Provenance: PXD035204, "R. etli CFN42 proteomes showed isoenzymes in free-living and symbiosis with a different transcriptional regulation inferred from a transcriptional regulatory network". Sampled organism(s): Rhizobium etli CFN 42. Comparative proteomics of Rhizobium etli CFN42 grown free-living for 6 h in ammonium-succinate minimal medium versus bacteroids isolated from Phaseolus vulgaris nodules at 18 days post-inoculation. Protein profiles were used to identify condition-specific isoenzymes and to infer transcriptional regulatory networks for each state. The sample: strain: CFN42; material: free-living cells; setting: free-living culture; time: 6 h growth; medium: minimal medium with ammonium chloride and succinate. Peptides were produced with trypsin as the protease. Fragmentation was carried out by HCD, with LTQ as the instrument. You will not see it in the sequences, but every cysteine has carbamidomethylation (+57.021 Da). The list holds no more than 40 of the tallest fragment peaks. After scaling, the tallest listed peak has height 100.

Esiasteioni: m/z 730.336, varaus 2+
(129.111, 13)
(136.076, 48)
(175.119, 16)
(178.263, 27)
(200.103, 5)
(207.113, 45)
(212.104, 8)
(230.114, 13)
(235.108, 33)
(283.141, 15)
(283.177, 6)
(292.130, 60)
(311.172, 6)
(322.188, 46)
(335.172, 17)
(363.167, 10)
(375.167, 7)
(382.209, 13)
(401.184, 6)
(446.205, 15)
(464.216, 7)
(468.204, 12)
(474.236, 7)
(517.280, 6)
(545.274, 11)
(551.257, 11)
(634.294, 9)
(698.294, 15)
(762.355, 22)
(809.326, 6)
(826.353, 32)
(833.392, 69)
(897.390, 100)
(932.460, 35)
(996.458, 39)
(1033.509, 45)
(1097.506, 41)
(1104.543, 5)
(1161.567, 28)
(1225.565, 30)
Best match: YAGATVAQM(ox)NDFR 99%
PTMs: oxidation on M9
Monoisotopic mass: 1458.6562 Da
Bonds covered: 10 of 12
Source protein: Large ribosomal subunit protein uL10 (rplJ, Q2K9M6)
Taxon: Rhizobium etli
Neutral mass: 1458.657 Da
Order taken from the database: Y1-A2, N10-D11
Assigned peaks:
m/z 136.076: Imm-Y
m/z 175.119: y_1
m/z 200.103: int. AQ
m/z 207.113: a_2
m/z 212.104: int. GAT-H2O
m/z 230.114: int. GAT
m/z 235.108: b_2
m/z 292.130: b_3
m/z 322.188: y_2
m/z 335.172: a_4
m/z 363.167: b_4
m/z 446.205: b_5-H2O
m/z 464.216: b_5
m/z 545.274: b_6-H2O
m/z 551.257: y_4
m/z 634.294: y_5-CH4SO
m/z 698.294: y_5
m/z 762.355: y_6-CH4SO
m/z 809.326: y_6-NH3
m/z 826.353: y_6
m/z 833.392: y_7-CH4SO
m/z 897.390: y_7
m/z 932.460: y_8-CH4SO
m/z 996.458: y_8
m/z 1033.509: y_9-CH4SO
m/z 1097.506: y_9
m/z 1104.543: y_10-CH4SO
m/z 1161.567: y_11-CH4SO
m/z 1225.565: y_11